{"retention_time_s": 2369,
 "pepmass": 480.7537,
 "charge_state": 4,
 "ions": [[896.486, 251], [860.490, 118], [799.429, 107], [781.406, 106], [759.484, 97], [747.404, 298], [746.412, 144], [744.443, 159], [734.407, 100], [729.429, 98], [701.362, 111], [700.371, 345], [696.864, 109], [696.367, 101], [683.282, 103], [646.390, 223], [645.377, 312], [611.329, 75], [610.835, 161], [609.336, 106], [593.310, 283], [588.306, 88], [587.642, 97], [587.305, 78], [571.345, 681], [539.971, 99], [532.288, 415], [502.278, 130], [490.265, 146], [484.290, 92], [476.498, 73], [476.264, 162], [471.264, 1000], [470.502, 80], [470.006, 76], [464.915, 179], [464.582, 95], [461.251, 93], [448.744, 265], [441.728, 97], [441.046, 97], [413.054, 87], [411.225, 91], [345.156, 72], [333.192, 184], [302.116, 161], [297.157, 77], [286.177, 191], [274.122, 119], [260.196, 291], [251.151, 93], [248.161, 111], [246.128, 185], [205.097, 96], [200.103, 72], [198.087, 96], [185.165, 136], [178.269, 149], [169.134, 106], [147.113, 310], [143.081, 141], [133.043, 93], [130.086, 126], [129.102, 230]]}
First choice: [Carbamyl]-VC[Carbamidomethyl]LLHEKTPVSEHVTK
Assignment confidence: 85%
Next best: none
Monoisotopic mass: 1918.9935 Da; Precursor mass error: -4.0 ppm; Matched intensity: 31%; Protein: Albumin (Alb, P07724); Location: 484-499
Matched peaks: y1+ at 147.113 | y2+ at 248.161 | y4+ at 484.290 | y6+ at 700.371 | y7+ at 799.429 | y8+ at 896.486 | y8++ at 448.744 | y12++ at 696.367 | y12+++ at 464.582 | y13+++ at 502.278 | y14+++ at 539.971 | y15+++ at 593.310 | b1+ at 143.081 | b10++ at 610.835 | y1-H2O+ at 129.102 | y1-NH3+ at 130.086 | y9-H2O++ at 490.265 | precursor-NH3++++ at 476.498 | immonium C(cam) at 133.043 | y12++ iso1 at 696.864

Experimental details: Organism(s): Mus musculus. Recorded for this sample: material: liver; time: adult; extract: 80S ribosome (monosome) proteins. Protein digestion was performed with trypsin. Mass spectrometer: Orbitrap Fusion Lumos. Fragmentation method: HCD.